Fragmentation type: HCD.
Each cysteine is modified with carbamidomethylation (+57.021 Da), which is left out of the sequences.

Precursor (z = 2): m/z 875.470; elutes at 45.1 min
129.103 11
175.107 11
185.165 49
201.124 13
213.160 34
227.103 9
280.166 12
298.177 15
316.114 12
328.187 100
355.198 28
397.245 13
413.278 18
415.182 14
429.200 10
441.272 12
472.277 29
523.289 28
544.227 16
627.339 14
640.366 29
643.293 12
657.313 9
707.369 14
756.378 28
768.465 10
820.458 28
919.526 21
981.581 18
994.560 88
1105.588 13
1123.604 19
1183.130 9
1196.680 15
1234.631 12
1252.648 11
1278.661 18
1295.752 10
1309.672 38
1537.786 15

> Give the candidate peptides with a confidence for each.
  IVDLGEEPEKPAPSLVG (confidence 0.99)

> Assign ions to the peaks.
175.107 y_2 | 185.165 a_2 | 201.124 int. SL | 213.160 b_2 | 227.103 int. EP | 280.166 int. PSL-18 | 298.177 int. PSL | 316.114 int. GEE | 328.187 b_3 | 355.198 int. PEK | 397.245 int. PSLV | 413.278 a_4 | 415.182 int. DLGE | 429.200 int. LGEE | 441.272 b_4 | 472.277 y_5 | 523.289 int. PEKPA | 627.339 b_6 | 640.366 y_7 | 756.378 b_7 | 768.465 y_8 | 994.560 y_10 | 1105.588 y_11-18 | 1123.604 y_11 | 1234.631 y_12-18 | 1252.648 y_12 | 1278.661 b_12 | 1309.672 y_13 | 1537.786 y_15

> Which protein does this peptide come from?
Tripartite motif-containing protein 16-like protein (TRIM16L, Q309B1), residues 329 to 345 (not unique: other genes encoding it, 1).

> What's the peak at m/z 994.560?
Ion y_10 is the peak at m/z 994.560: the last 10 residues (PEKPAPSLVG), charge 1+.

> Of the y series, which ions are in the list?
y2, y5, y7, y8, y10, y11, y12, y13 and y15.